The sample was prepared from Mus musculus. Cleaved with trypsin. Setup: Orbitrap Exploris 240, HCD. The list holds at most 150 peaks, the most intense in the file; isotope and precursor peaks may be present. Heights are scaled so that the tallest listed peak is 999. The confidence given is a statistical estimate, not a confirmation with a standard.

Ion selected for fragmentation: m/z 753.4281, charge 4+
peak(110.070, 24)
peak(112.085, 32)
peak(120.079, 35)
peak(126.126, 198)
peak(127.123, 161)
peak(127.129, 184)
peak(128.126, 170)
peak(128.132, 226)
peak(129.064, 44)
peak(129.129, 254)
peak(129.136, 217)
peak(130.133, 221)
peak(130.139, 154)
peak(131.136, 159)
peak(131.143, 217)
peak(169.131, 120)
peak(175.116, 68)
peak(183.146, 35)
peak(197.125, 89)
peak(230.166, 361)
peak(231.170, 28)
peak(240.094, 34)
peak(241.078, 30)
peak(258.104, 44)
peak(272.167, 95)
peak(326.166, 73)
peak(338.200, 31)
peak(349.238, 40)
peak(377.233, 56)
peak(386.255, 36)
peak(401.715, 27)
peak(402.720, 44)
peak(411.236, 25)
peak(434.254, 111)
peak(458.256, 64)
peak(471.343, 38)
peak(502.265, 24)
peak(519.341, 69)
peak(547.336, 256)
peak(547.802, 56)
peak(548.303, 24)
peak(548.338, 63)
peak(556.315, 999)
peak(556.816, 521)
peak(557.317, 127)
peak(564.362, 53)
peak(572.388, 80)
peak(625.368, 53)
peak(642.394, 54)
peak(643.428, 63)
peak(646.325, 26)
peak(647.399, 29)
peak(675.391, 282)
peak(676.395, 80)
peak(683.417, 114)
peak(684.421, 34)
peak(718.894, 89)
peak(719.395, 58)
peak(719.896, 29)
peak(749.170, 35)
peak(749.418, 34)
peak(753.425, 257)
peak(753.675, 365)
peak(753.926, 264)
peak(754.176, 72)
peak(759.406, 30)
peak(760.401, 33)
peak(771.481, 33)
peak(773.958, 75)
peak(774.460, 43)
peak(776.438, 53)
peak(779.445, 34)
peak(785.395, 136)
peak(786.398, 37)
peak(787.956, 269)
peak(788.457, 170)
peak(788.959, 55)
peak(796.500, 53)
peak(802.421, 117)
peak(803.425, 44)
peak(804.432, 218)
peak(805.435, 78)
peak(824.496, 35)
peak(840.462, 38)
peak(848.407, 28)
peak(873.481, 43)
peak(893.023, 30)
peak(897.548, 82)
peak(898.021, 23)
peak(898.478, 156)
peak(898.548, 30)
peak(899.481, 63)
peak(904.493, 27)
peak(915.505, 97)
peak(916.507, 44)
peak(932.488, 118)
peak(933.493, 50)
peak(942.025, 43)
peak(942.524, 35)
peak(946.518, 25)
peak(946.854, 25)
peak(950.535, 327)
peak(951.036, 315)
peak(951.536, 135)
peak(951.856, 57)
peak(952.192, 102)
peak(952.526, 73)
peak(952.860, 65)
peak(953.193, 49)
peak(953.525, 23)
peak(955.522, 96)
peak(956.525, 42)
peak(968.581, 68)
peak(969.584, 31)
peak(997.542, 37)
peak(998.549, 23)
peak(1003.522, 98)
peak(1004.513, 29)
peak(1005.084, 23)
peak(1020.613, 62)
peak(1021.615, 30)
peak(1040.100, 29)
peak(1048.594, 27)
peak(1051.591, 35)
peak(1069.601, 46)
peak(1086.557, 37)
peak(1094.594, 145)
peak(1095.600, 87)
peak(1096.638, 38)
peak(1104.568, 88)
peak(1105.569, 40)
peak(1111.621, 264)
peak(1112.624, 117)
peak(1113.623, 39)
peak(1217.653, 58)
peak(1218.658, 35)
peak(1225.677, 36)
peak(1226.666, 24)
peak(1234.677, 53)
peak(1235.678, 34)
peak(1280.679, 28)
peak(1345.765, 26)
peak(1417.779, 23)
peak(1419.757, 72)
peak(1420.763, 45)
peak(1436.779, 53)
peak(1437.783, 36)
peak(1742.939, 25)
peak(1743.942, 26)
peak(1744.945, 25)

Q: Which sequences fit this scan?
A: {"(+229.16)-FGLQEQATLK(+229.16)PLDPVLC(+57.02)TLRPR": "high, 99%"}

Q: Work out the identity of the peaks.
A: [(175.116, "y1"), (272.167, "y2"), (642.394, "y5"), (802.421, "y6"), (401.715, "y6(2+)"), (915.505, "y7"), (458.256, "y7(2+)"), (1111.621, "y9"), (556.315, "y9(2+)"), (1436.779, "y12"), (718.894, "y12(2+)"), (1040.100, "y16(2+)"), (377.233, "b1"), (434.254, "b2"), (547.336, "b3"), (675.391, "b4"), (804.432, "b5"), (932.488, "b6"), (1003.522, "b7"), (1104.568, "b8"), (1217.653, "b9"), (787.956, "b10(2+)"), (893.023, "b12(2+)"), (950.535, "b13(2+)"), (1048.594, "b15(2+)"), (411.236, "y3-17"), (625.368, "y5-17"), (785.395, "y6-17"), (898.478, "y7-17"), (997.542, "y8-17"), (1094.594, "y9-17"), (547.802, "y9-17(2+)"), (1419.757, "y12-17"), (1086.557, "b8-18"), (942.025, "b13-17(2+)"), (349.238, "a1"), (519.341, "a3"), (647.399, "a4"), (776.438, "a5"), (904.493, "a6"), (749.170, "precursor-17(4+)"), (753.425, "precursor(4+)"), (169.131, "internal PV-28"), (197.125, "internal PV"), (240.094, "internal QE-18"), (258.104, "internal QE"), (326.166, "internal PLD"), (471.343, "internal LK(+229.16)"), (572.388, "internal TLK(+229.16)"), (643.428, "internal ATLK(+229.16)"), (683.417, "internal K(+229.16)PLD"), (112.085, "R-17 immonium"), (120.079, "F immonium"), (230.166, "cleaved tag"), (126.126, "reporter"), (127.123, "reporter"), (127.129, "reporter"), (128.126, "reporter"), (128.132, "reporter"), (129.129, "reporter"), (129.136, "reporter"), (130.133, "reporter"), (130.139, "reporter"), (131.136, "reporter"), (131.143, "reporter"), (231.170, "cleaved tag M+1"), (548.303, "y9-17(2+) M+1"), (548.338, "b3 M+1"), (556.816, "y9(2+) M+1"), (557.317, "y9(2+) M+2"), (676.395, "b4 M+1"), (684.421, "internal K(+229.16)PLD M+1"), (719.395, "y12(2+) M+1"), (719.896, "y12(2+) M+2"), (749.418, "precursor-17(4+) M+1"), (753.675, "precursor(4+) M+1"), (753.926, "precursor(4+) M+2"), (754.176, "precursor(4+) M+3"), (786.398, "y6-17 M+1"), (788.457, "b10(2+) M+1"), (788.959, "b10(2+) M+2"), (803.425, "y6 M+1"), (805.435, "b5 M+1"), (899.481, "y7-17 M+1"), (916.507, "y7 M+1"), (933.493, "b6 M+1"), (942.524, "b13-17(2+) M+1"), (951.036, "b13(2+) M+1"), (951.536, "b13(2+) M+2"), (998.549, "y8-17 M+1"), (1095.600, "y9-17 M+1"), (1105.569, "b8 M+1"), (1112.624, "y9 M+1"), (1113.623, "y9 M+2"), (1218.658, "b9 M+1"), (1420.763, "y12-17 M+1"), (1437.783, "y12 M+1")]